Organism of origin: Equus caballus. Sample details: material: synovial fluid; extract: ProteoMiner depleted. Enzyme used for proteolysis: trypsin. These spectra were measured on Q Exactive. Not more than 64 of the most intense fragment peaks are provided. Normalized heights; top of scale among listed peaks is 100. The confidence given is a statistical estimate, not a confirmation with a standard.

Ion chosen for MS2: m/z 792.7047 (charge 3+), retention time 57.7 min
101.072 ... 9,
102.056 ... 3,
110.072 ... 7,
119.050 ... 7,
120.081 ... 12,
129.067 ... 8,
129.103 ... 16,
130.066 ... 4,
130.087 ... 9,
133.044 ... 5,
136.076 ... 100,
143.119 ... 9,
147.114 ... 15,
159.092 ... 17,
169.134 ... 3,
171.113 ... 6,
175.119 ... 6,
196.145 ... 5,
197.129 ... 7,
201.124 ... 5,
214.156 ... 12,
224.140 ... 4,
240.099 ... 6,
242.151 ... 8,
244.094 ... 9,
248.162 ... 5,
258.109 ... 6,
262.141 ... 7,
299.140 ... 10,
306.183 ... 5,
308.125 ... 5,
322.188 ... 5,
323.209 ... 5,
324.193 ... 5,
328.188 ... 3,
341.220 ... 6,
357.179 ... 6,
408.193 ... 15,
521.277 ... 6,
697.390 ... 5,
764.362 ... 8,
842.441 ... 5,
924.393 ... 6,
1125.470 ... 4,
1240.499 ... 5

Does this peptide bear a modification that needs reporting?
Yes. What should be reported: carbamidomethylation on C13 and carbamidomethylation on C17.

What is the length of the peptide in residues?
The peptide is 19 residues long.

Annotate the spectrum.
147.114,y1 +K
248.162,y2 +T
408.193,y3 +C[Carbamidomethyl]
521.277,y4 +L
764.362,y6 +DQ
924.393,y7 +C[Carbamidomethyl]
1125.470,y9 +NS
1240.499,y10 +D
242.151,b2 +QI
341.220,b3 +V
697.390,b6 +IDQ
129.103,y1-H2O
130.087,y1-NH3
224.140,b2-H2O
323.209,b3-H2O
324.193,b3-NH3
842.441,b7-H2O
101.072,a1
214.156,a2
244.094,int DQ
328.188,int VID
357.179,int IDQ
133.044,C(cam) immonium
136.076,Y immonium

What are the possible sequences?
QIVIDQYYLDNSC[Carbamidomethyl]DQLC[Carbamidomethyl]TK
Confidence in the match: 99%